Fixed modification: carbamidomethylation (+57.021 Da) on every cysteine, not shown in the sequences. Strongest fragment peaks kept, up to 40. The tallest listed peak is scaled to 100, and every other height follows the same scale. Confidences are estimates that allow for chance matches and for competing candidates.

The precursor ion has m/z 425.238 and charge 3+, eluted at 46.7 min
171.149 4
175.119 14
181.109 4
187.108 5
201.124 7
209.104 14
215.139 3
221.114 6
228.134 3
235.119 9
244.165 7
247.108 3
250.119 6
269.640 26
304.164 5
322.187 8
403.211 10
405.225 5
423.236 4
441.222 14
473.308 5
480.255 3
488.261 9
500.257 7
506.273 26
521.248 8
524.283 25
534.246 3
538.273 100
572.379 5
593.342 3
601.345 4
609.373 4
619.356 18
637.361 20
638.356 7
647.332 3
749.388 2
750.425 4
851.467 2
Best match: HAITTIVPHER
Estimated probability: 99%
Chemical formula: C56H92N18O16 | Matched intensity: 77% | Backbone bonds with an ion: 9 of 10 | Protein match: RNA-binding protein Hfq (hfq, O66512) | Residues: 56-66 | Residues whose order the peaks leave open: H1-A2
Assigned peaks:
y1 175.12
a2 181.11
b2 209.10
IT internal 215.14
y3²⁺ 221.11
PH internal 235.12
y4²⁺ 269.64
y2 304.16
b3 322.19
b4-H2O 405.23
b4 423.24
y3 441.22
b5-H2O 506.27
y4-NH3 521.25
b5 524.28
y4 538.27
a6 609.37
b6-H2O 619.36
b6 637.36
y6 750.43
y7 851.47

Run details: The biological source of the sample is Aquifex aeolicus. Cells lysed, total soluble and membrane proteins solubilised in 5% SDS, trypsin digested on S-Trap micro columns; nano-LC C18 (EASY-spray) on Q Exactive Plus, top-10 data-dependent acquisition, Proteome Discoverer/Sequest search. Experimental condition: strain: VF5; material: cells; medium: SME mineral medium with thiosulfate under H2/CO2; time: late exponential phase; extract: total protein extract (5% SDS), S-Trap digestion. The proteins underwent trypsin digestion. Fragmented by HCD.